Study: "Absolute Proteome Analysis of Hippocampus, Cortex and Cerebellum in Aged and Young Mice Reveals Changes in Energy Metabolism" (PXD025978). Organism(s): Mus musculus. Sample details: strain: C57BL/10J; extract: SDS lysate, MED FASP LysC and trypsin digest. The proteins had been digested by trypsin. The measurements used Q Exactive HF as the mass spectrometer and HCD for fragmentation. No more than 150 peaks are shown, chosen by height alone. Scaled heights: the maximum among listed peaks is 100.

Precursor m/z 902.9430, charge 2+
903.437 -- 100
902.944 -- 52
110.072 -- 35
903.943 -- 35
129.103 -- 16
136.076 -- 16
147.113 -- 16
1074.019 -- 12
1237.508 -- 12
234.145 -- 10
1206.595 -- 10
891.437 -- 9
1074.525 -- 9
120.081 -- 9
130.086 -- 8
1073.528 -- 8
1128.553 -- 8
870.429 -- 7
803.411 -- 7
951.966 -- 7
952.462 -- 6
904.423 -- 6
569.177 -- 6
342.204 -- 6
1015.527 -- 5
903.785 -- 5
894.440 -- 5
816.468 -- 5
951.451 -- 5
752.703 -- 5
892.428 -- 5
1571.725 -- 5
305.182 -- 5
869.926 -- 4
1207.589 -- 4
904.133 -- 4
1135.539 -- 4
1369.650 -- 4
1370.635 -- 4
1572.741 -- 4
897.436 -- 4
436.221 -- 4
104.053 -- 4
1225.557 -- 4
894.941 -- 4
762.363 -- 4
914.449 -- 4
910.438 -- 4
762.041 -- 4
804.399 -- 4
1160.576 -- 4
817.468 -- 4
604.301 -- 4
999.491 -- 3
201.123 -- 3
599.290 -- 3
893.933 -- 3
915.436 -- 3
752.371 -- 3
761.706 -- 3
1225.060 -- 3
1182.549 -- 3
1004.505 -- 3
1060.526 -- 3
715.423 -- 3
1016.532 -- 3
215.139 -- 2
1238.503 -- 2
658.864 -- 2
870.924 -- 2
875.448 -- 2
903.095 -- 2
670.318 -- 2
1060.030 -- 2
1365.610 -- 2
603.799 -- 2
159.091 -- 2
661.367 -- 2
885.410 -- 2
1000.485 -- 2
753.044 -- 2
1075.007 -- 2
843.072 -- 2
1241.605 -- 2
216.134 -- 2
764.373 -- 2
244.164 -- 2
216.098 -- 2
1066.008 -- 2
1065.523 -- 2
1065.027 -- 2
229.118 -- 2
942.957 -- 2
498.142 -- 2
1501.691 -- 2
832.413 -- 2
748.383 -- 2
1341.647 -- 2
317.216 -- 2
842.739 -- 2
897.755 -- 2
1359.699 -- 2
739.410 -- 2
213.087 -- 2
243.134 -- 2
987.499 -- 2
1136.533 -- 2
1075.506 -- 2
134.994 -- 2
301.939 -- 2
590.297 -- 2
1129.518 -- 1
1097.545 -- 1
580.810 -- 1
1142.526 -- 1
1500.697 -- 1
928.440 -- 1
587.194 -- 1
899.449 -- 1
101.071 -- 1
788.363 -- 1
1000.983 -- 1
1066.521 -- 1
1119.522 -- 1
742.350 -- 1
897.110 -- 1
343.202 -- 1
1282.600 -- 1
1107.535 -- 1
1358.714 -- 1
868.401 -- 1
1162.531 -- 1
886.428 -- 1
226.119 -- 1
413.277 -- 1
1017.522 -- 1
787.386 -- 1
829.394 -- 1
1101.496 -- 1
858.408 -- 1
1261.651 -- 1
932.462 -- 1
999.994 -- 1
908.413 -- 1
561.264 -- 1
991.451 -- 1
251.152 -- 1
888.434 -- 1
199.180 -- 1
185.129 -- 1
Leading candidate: GYSNRVVDLMAYMASK (99%)
Mass error: +3.7 ppm
Bonds covered: 9 of 15
Neutral mass: 1803.871 Da
Peptide ends: one end was not made by the enzyme
Ions assigned:
ion	m/z
immonium M	104.053
y1-H2O	129.103
y1-NH3	130.086
immonium Y	136.076
y1	147.113
y2-H2O	216.134
y2	234.145
y3	305.182
y4	436.221
y5	599.290
b11²⁺	603.799
y6	670.318
b13-NH3²⁺	742.350
b8	891.437
p-H2O²⁺	893.933
p-NH3²⁺	894.440
p-NH3²⁺ iso1	894.941
y8-NH3	897.436
p²⁺	902.944
y8	914.449
b9-NH3	987.499
b9	1004.505
y10	1128.553
b10	1135.539
b10 iso1	1136.533
b11	1206.595
b11 iso1	1207.589
b12	1369.650
b13	1500.697
b13 iso1	1501.691
b14	1571.725
b14 iso1	1572.741